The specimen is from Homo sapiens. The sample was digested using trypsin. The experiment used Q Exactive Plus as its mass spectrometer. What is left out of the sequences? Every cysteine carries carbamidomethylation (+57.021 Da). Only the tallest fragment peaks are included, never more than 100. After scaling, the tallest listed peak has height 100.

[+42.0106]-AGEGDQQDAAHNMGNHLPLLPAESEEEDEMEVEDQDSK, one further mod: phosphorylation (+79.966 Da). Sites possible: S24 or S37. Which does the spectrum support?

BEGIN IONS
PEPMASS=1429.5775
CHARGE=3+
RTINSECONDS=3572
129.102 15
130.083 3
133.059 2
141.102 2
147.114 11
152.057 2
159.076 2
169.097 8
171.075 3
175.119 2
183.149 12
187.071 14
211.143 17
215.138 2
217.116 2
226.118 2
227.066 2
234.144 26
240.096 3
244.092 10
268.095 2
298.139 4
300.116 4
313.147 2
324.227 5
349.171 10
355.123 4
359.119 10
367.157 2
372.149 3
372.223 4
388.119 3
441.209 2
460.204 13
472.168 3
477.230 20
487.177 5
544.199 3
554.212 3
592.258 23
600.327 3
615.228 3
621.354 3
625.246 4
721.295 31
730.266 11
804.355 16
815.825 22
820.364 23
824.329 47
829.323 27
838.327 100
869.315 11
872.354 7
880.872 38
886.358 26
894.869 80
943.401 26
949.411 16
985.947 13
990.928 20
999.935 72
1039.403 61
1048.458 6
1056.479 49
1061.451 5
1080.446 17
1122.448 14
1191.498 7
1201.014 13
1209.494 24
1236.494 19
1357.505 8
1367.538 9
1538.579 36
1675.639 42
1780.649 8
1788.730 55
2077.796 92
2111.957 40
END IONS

The assignment to S24 agrees with y2+ at 234.144, y6+ at 721.295 and y10+ at 1209.494, while the assignment to S37 does not. The modification is assigned to S24: [+42.0106]-AGEGDQQDAAHNMGNHLPLLPAES[+79.9663]EEEDEMEVEDQDSK.

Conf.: 99%
Peak assignments:
- 129.10: y1-H2O+
- 141.10: internal-PA-CO
- 147.11: y1+
- 159.08: internal-GE-CO
- 169.10: internal-PA
- 171.08: b2+
- 183.15: internal-LP-CO
- 187.07: internal-GE
- 211.14: internal-LP
- 217.12: y2-NH3+
- 234.14: y2+
- 244.09: internal-DQ
- 298.14: internal-PAE
- 300.12: b3+
- 324.23: internal-LPL
- 349.17: y3+
- 359.12: internal-DQD
- 372.15: internal-DQQ
- 460.20: y4-NH3+
- 472.17: b5+
- 477.23: y4+
- 487.18: internal-DQQD
- 592.26: y5+
- 721.30: y6+
- 820.36: y7+
- 829.32: b16-H2O++
- 838.33: b16++
- 886.36: b17-NH3++
- 894.87: b17++
- 943.40: b18++
- 949.41: y8+
- 990.93: b19-H2O++
- 999.94: b19++
- 1039.40: y18-H3PO4++
- 1056.48: b20++
- 1080.45: y9+
- 1122.45: b11+
- 1191.50: y10-H2O+
- 1201.01: y21-H3PO4++
- 1209.49: y10+
- 1236.49: b12+
- 1367.54: b13+
- 1538.58: b15+
- 1675.64: b16+
- 1780.65: y15-H3PO4+
- 1788.73: b17+
- 2077.80: y18-H3PO4+
- 2111.96: b20+